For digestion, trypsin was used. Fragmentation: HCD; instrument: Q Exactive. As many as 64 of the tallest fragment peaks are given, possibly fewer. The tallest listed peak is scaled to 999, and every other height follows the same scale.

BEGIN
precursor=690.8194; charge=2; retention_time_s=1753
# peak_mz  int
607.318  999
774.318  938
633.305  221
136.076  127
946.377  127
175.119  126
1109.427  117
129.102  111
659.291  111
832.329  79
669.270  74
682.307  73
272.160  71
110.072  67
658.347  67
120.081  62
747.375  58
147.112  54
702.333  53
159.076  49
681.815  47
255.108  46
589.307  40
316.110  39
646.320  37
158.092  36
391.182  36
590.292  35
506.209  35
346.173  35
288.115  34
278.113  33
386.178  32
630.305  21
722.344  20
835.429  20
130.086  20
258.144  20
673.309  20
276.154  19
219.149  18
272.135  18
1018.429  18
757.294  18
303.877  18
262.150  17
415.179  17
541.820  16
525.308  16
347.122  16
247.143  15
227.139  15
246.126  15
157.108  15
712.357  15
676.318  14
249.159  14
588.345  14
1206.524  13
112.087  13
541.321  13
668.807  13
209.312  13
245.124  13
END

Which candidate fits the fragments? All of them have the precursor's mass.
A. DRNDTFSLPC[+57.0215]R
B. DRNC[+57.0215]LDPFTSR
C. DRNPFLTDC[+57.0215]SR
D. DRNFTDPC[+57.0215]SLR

Result: B, DRNC[+57.0215]LDPFTSR. Matches (b and y ions) = 5 for A, 12 for B, 7 for C and 5 for D.

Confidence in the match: confident
Ions assigned: 175.119 is y1+ | 262.150 is y2+ | 607.318 is y5+ | 722.344 is y6+ | 835.429 is y7+ | 633.305 is y10++ | 272.135 is b2+ | 386.178 is b3+ | 659.291 is b5+ | 774.318 is b6+ | 1018.429 is b8+ | 1206.524 is b10+ | 157.108 is y1-H2O+ | 158.092 is y1-NH3+ | 245.124 is y2-NH3+ | 346.173 is y3-NH3+ | 589.307 is y5-H2O+ | 590.292 is y5-NH3+ | 255.108 is b2-NH3+ | 757.294 is b6-NH3+ | 681.815 is precursor-H2O++ | 682.307 is precursor-NH3++ | 112.087 is immonium R-NH3 | 120.081 is immonium F